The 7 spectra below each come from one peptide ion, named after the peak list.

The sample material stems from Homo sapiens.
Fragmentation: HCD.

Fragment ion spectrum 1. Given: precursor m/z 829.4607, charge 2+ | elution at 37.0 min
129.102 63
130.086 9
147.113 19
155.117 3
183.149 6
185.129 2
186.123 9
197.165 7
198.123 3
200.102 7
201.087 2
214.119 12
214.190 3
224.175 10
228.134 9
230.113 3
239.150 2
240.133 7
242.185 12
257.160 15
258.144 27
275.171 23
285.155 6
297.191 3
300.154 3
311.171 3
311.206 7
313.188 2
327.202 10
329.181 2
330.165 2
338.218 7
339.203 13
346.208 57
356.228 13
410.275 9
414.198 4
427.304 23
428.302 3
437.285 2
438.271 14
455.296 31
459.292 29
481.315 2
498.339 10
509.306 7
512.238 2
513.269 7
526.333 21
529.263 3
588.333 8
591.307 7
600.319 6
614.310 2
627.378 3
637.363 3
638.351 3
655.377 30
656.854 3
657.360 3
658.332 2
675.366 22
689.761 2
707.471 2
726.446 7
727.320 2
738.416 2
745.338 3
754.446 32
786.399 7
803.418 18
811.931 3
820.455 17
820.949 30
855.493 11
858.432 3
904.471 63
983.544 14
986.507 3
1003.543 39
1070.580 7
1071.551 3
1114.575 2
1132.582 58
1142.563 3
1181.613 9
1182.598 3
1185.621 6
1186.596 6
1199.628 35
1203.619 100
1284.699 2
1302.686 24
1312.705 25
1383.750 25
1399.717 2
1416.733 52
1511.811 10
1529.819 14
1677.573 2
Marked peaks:
- 147.113: y1 +K
- 275.171: y2 +Q
- 346.208: y3 +A
- 459.292: y4 +I
- 588.333: y5 +E
- 675.366: y6 +S
- 803.418: y7 +Q
- 904.471: y8 +T
- 1003.543: y9 +V
- 1132.582: y10 +E
- 1203.619: y11 +A
- 1302.686: y12 +V
- 1416.733: y13 +N
- 1529.819: y14 +L
- 242.185: b2 +KL
- 356.228: b3 +N
- 455.296: b4 +V
- 526.333: b5 +A
- 655.377: b6 +E
- 754.446: b7 +V
- 855.493: b8 +T
- 983.544: b9 +Q
- 1070.580: b10 +S
- 1199.628: b11 +E
- 600.319: b11(2+)
- 1312.705: b12 +I
- 656.854: b12(2+)
- 1383.750: b13 +A
- 1511.811: b14 +Q
- 129.102: y1-H2O
- 130.086: y1-NH3
- 257.160: y2-H2O
- 258.144: y2-NH3
- 329.181: y3-NH3
- 657.360: y6-H2O
- 658.332: y6-NH3
- 786.399: y7-NH3
- 986.507: y9-NH3
- 1114.575: y10-H2O
- 1185.621: y11-H2O
- 1186.596: y11-NH3
- 1399.717: y13-NH3
- 224.175: b2-H2O
- 338.218: b3-H2O
- 339.203: b3-NH3
- 437.285: b4-H2O
- 438.271: b4-NH3
- 509.306: b5-NH3
- 637.363: b6-H2O
- 638.351: b6-NH3
- 1181.613: b11-H2O
- 1182.598: b11-NH3
- 591.307: b11-H2O(2+)
- 214.190: a2
- 427.304: a4
- 498.339: a5
- 627.378: a6
- 726.446: a7
- 820.455: prec-H2O(2+)
- 820.949: prec-NH3(2+)
- 185.129: internal IA
- 186.123: internal NV-CO
- 200.102: internal AQ
- 201.087: internal AE
- 214.119: internal NV
- 228.134: internal LN
- 230.113: internal TQ
- 285.155: internal NVA
- 300.154: internal VAE
- 313.188: internal IAQ
- 327.202: internal LNV
- 330.165: internal EVT
- 414.198: internal NVAE
Candidate: KLNVAEVTQSEIAQK
Chance of being right: 99%

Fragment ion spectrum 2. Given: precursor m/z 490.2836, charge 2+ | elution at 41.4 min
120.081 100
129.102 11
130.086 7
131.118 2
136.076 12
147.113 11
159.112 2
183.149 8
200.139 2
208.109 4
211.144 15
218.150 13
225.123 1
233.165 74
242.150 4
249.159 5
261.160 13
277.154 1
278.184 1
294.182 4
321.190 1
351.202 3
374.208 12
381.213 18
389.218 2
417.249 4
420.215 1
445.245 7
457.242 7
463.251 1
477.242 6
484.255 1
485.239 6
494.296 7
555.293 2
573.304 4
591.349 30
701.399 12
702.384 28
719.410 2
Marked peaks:
- 147.113: y1 +K
- 218.150: y2 +A
- 381.213: y3 +Y
- 494.296: y4 +L
- 591.349: y5 +P
- 719.410: y6 +Q
- 261.160: b2 +FL
- 389.218: b3 +Q
- 129.102: y1-H2O
- 130.086: y1-NH3
- 200.139: y2-H2O
- 702.384: y6-NH3
- 233.165: a2
- 183.149: internal PL-CO
- 211.144: internal PL
- 242.150: internal LQ
- 249.159: internal LY-CO
- 277.154: internal LY
- 374.208: internal PLY
- 445.245: internal PLYA
- 120.081: imm. F
- 136.076: imm. Y
Candidate: FLQPLYAK
Chance of being right: 99%

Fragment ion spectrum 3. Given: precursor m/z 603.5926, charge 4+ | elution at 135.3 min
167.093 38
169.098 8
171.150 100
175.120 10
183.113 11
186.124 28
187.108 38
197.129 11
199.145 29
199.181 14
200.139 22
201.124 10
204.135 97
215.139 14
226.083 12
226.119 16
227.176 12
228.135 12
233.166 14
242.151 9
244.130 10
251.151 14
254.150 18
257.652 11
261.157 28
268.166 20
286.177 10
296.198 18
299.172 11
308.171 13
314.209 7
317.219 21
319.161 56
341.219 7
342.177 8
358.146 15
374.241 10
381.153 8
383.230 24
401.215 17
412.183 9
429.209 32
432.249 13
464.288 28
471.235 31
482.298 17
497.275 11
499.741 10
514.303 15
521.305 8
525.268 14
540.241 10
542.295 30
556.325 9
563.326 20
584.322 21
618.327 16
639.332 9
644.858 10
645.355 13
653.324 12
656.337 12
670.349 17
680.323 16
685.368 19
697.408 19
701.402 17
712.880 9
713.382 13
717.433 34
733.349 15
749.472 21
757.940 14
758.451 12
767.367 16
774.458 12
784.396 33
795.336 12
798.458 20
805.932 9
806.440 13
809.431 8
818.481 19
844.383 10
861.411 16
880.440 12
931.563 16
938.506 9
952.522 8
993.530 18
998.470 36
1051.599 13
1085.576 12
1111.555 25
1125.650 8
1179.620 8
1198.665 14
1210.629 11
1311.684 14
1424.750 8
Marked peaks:
- 204.135: y2 +KG
- 261.157: y3 +G
- 374.241: y4 +I
- 521.305: y5 +F
- 774.458: y8 +PGV
- 1125.650: y11 +HLT
- 563.326: y11(2+)
- 644.858: y12(2+) +Y
- 701.402: y13(2+) +L
- 757.940: y14(2+) +I
- 244.130: b2 +DK
- 429.209: b4 +NA
- 542.295: b5 +L
- 670.349: b6 +Q
- 784.396: b7 +N
- 186.124: y2-H2O
- 187.108: y2-NH3
- 226.119: b2-H2O
- 412.183: b4-NH3
- 525.268: b5-NH3
- 653.324: b6-NH3
- 767.367: b7-NH3
- 497.275: b9-NH3(2+)
- 401.215: a4
- 514.303: a5
- 254.150: internal PGV
- 299.172: internal NAL
- 341.219: internal NII
- 645.355: y12(2+) M+1
Candidate: DKNALQNIILYHLTPGVFIGKG
Chance of being right: 98%

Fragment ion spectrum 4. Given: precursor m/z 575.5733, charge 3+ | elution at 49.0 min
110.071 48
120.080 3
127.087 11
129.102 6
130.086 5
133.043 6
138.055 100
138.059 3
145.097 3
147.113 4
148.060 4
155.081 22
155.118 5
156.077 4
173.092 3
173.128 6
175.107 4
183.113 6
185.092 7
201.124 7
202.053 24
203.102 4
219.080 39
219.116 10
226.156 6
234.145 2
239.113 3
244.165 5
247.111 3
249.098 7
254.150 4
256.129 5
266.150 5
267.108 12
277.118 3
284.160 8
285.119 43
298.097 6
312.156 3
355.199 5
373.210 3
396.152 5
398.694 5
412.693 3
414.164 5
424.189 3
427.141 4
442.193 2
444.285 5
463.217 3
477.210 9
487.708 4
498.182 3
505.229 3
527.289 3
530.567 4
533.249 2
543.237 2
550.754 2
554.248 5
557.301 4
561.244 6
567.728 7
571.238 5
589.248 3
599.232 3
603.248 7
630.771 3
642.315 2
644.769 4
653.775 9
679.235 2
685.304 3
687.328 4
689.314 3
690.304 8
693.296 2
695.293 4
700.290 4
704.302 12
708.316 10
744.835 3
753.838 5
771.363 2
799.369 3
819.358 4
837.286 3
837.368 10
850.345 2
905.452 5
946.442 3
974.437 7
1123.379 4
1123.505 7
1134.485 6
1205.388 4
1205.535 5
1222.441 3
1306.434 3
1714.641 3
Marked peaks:
- 148.060: y1 +E
- 285.119: y2 +H
- 414.164: y3 +E
- 487.708: y7(2+)
- 567.728: y8(2+) +C(+57.02)
- 603.248: y9(2+) +A
- 219.080: b2 +AM(+15.99)
- 267.108: y2-H2O
- 396.152: y3-H2O
- 644.769: y10-H2O(2+)
- 695.293: y11-H2O(2+)
- 155.081: b2-CH4SO
- 254.150: b3-CH4SO
- 355.199: b4-CH4SO
- 373.210: internal VTTA
- 424.189: internal EFF
- 427.141: internal C(+57.02)HE
- 498.182: internal AC(+57.02)HE
- 561.244: internal HEFF
- 110.071: imm. H
- 120.080: imm. F
- 133.043: imm. C(cam)
Candidate: AM(+15.99)VTTAC(+57.02)HEFFEHE
Chance of being right: 99%

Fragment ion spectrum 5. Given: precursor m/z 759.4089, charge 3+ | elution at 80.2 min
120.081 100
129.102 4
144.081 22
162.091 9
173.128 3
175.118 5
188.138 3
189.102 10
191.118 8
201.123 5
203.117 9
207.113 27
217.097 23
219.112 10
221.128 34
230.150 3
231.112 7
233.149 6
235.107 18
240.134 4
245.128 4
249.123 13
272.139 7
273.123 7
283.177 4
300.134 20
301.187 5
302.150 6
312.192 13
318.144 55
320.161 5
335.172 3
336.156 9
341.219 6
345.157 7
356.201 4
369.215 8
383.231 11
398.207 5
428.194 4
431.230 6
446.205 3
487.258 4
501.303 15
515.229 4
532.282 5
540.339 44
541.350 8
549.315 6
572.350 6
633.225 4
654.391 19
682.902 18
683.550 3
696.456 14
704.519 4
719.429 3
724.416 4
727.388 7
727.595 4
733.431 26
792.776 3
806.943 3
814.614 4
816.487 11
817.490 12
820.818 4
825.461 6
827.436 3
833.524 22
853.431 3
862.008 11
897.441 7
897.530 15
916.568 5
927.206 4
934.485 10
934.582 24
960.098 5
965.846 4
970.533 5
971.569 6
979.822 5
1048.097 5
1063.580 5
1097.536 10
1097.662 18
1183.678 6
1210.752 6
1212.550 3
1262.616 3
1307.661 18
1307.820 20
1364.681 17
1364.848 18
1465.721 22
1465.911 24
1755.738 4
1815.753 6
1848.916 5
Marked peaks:
- 233.149: y2 +TI
- 540.339: y5 +PPI
- 549.315: y9(2+)
- 235.107: b2 +FS
- 336.156: b3 +T
- 217.097: b2-H2O
- 318.144: b3-H2O
- 207.113: a2
- 302.150: internal TFA-H2O
- 312.192: internal PIT
- 320.161: internal TFA
- 369.215: internal ITGP
- 431.230: internal GPLY
- 120.081: imm. F
Candidate: FSTFAGSITGPLYTHRPPITI
Chance of being right: 90%

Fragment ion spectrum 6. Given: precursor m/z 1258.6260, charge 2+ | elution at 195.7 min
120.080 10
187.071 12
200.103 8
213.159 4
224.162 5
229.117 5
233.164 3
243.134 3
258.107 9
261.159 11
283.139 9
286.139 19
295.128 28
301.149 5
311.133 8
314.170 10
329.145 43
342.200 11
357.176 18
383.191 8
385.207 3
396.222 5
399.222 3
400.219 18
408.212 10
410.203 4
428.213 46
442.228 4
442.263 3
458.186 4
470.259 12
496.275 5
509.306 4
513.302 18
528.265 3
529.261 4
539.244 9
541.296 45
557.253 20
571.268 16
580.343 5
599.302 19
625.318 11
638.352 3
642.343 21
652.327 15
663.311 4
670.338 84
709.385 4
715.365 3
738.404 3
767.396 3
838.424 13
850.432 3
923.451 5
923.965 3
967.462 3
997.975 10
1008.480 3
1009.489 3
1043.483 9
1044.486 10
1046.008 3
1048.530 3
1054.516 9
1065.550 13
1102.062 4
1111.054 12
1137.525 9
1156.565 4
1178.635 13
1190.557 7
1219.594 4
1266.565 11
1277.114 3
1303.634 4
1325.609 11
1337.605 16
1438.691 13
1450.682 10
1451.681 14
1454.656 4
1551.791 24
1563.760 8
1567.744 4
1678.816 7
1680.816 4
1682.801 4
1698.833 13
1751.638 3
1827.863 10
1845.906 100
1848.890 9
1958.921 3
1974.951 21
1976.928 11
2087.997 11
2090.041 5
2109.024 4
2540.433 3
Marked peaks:
- 295.128: y2 +FE
- 408.212: y3 +L
- 1008.480: y8
- 1137.525: y9 +E
- 1266.565: y10 +E
- 1337.605: y11 +A
- 1450.682: y12 +L
- 1563.760: y13 +L
- 1845.906: y16 +PAN
- 923.451: y16(2+)
- 1974.951: y17 +E
- 2087.997: y18 +L
- 200.103: b3 +AAG
- 329.145: b4 +E
- 428.213: b5 +V
- 541.296: b6 +L
- 670.338: b7 +E
- 767.396: b8 +P
- 838.424: b9 +A
- 1065.550: b11 +NL
- 1178.635: b12 +L
- 997.975: b19(2+)
- 1054.516: b20(2+) +L
- 1111.054: b21(2+) +L
- 311.133: b4-H2O
- 410.203: b5-H2O
- 652.327: b7-H2O
- 1048.530: b11-NH3
- 1976.928: b19-H2O
- 2090.041: b20-H2O
- 1046.008: b20-NH3(2+)
- 1102.062: b21-H2O(2+)
- 301.149: a4
- 400.219: a5
- 513.302: a6
- 642.343: a7
- 187.071: internal GE
- 213.159: internal VL
- 229.117: internal EV
- 233.164: internal LF-CO
- 243.134: internal LE
- 258.107: internal AGE
- 261.159: internal LF
- 283.139: internal PAN
- 286.139: internal GEV
- 314.170: internal LAE
- 342.200: internal EVL
- 357.176: internal AGEV
- 396.222: internal PANL
- 399.222: internal GEVL
- 509.306: internal PANLL
- 580.343: internal PANLLA
- 120.080: imm. F
- 1009.489: y8 M+1
- 1451.681: y12 M+1
Candidate: AAGEVLEPANLLAEEKDEDLLFE with an M+1 precursor
Chance of being right: 90%

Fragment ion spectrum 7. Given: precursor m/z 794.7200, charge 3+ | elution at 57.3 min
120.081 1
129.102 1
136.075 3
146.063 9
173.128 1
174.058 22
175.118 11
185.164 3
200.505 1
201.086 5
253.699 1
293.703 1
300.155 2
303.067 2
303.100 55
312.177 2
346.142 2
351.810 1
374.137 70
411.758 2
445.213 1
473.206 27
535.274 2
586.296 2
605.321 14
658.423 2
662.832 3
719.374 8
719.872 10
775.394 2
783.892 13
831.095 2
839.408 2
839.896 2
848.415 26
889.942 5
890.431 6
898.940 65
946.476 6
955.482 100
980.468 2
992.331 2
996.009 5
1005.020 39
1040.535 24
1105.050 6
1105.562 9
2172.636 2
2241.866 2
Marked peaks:
- 312.177: y2 +RH
- 411.758: y6(2+)
- 605.321: y9(2+) +EEE
- 662.832: y10(2+) +D
- 719.374: y11(2+) +L
- 783.892: y12(2+) +E
- 848.415: y13(2+) +E
- 898.940: y14(2+) +T
- 955.482: y15(2+) +L
- 1005.020: y16(2+) +V
- 1040.535: y17(2+) +A
- 1105.050: y18(2+) +E
- 174.058: b1 +(+42.01)-M
- 303.100: b2 +E
- 374.137: b3 +A
- 473.206: b4 +V
- 586.296: b5 +L
- 839.408: y13-H2O(2+)
- 839.896: y13-NH3(2+)
- 889.942: y14-H2O(2+)
- 890.431: y14-NH3(2+)
- 946.476: y15-H2O(2+)
- 996.009: y16-H2O(2+)
- 146.063: a1
- 346.142: a3
- 445.213: a4
- 201.086: internal EA
- 300.155: internal EAV
- 719.872: y11(2+) M+1
Candidate: (+42.01)-MEAVLTEELDEEEQLLRRH
Chance of being right: 99%